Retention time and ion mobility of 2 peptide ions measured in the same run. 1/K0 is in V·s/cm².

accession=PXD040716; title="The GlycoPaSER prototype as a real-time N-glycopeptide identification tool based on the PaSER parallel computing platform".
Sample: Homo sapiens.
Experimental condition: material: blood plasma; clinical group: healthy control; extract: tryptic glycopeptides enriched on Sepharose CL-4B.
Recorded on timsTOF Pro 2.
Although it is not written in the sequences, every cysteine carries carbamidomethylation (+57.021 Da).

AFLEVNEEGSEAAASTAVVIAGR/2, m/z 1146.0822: 11.7 min, 1/K0 1.301
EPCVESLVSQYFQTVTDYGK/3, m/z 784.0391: 15.0 min, 1/K0 1.133